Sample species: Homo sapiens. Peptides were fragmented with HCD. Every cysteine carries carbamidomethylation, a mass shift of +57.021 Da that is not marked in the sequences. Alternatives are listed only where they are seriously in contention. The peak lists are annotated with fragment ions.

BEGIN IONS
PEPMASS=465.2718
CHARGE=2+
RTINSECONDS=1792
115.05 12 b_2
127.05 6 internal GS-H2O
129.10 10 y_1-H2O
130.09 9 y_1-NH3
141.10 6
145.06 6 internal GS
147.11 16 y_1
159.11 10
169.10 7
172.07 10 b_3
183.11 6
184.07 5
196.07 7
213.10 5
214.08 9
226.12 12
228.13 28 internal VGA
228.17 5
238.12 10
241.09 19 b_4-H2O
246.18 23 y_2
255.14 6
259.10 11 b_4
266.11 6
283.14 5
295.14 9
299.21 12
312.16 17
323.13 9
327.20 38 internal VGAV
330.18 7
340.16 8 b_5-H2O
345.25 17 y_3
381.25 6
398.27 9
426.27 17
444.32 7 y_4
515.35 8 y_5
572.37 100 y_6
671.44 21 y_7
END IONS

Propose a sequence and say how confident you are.
GGGSVGAVVVK
Reliability: 0.99

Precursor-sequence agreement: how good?
With a calculated m/z of 465.2744, the error comes to -5.5 ppm.

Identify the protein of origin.
Fos-related antigen 2 (FOSL2, P15408), residues 212 to 222.

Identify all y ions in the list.
y1, y2, y3, y4, y5, y6 and y7.